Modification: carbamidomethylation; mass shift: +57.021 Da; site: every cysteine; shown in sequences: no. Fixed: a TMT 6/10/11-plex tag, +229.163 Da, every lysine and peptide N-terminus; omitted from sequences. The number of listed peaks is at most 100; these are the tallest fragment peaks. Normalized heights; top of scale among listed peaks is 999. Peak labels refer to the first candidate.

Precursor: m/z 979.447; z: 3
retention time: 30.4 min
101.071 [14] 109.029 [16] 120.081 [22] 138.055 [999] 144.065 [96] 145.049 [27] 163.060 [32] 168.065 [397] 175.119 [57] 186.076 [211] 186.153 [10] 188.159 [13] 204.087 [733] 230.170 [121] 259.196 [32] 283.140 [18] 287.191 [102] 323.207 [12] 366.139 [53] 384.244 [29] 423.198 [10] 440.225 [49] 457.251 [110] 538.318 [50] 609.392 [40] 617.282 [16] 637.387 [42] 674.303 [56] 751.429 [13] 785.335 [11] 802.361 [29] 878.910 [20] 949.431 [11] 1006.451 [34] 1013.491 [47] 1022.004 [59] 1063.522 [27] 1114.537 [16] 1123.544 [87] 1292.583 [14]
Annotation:
y1+	175.119
y4+	457.251
y5+	617.282
y6+	674.303
y7+	802.361
y8+	949.431
y9+	1006.451
y12+	1292.583
y17++	878.910
b1+	287.191
b2+	384.244
b4+	538.318
b5+	637.387
b6+	751.429
y4-NH3+	440.225
y7-NH3+	785.335
a1+	259.196
a5+	609.392
oxonium HexNAc fragment	138.055
oxonium HexNAc fragment	144.065
oxonium HexNAc-2H2O	168.065
oxonium HexNAc-H2O	186.076
oxonium HexNAc	204.087
oxonium HexHexNAc	366.139
Y0++	1022.004
Y1++	1123.544
PGQ internal	283.140
Imm-Q	101.071
Imm-F	120.081
intact tag	230.170
Possible identities:
1) GPPGVN[+892.3172]GTQGFQGCPGQR as its M+1 isotope - 0.90
Formula: C117[13C]4H192N29[15N]O52S
Calculated mass: 2934.3127 Da
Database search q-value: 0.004
From protein: Collagen alpha-3(VI) chain (COL6A3, P12111)
Protein positions: 2074-2091

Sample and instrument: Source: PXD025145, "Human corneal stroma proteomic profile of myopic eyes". The sample originates from Homo sapiens. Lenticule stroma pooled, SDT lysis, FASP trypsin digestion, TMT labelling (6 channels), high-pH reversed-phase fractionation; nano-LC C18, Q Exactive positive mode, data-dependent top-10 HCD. The sample: run type: fraction series; material: corneal stroma tissue (surgical lenticule); clinical group: myopia; tmt channels: low myopia (3 pools) and high myopia (3 pools); fraction: fraction 8. Proteolytic enzyme: trypsin. Instrument: Q Exactive (fragmentation by HCD).